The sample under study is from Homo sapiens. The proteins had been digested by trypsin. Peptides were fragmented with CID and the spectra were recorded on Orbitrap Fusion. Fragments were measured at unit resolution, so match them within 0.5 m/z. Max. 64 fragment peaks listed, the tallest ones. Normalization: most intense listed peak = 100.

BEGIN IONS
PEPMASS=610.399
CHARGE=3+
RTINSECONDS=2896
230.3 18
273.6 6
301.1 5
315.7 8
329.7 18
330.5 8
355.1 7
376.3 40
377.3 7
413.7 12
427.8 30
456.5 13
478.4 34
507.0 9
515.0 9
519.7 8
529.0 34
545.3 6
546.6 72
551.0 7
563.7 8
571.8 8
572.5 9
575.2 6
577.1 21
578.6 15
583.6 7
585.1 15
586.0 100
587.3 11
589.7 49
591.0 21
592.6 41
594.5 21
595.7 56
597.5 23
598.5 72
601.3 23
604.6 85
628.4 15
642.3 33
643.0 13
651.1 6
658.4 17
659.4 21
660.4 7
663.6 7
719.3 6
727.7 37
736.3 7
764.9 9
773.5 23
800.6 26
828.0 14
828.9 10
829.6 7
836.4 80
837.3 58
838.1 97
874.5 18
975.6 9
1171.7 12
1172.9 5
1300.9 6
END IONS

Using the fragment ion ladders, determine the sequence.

From precursor m/z 610.399 and charge 3+, the neutral mass comes to 1828.175 Da.

Starting from water plus a proton (19.018), the y series reads from the C-terminus:
y1 376.3: +357.3 = K(+229.16)
y 546.6: +170.3 = a mass that would fit A + V, or G + L/I
y 659.4: +112.8 = L/I
y 773.5: +114.1 = N
y 874.5: +101.0 = T
y 975.6: +101.1 = T
y 1171.7: +196.1 = a mass that would fit P + V
Last y ion to whole peptide (MH+): 657.5 = a mass that would fit A + K(+229.16), after taking off the terminal +229.16

The b series goes from the N-terminus, and its starting value is a proton (1.007):
b1 301.1: +300.1 = A with the terminal +229.16
b2 658.4: +357.3 = K(+229.16)

Putting the steps together: [TMT6plex]-AK[TMT6plex][196.1 Da]TTNL[170.3 Da]K[TMT6plex]. This is not a full sequence. Each L may be isoleucine.

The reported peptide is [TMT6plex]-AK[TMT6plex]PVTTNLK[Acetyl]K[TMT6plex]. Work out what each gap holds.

The gap of 196.1 is PV, calculated 196.121.
The gap of 170.3 is K[Acetyl], calculated 170.106.
Its calculated mass is 1828.175 Da, and the precursor gives 1828.175.

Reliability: very high
Labelled peaks:
273.6: y2²⁺
301.1: b1
329.7: b2²⁺
376.3: y1
377.3: y1 iso1
427.8: b4²⁺
478.4: b5²⁺
529.0: b6²⁺
546.6: y2
577.1: b7-H2O²⁺
586.0: b7²⁺
604.6: prec-H2O³⁺
642.3: b8²⁺
658.4: b2
659.4: y3
660.4: y3 iso1
727.7: b9²⁺ or a3
764.9: y9²⁺
773.5: y4
874.5: y5
975.6: y6
1171.7: y8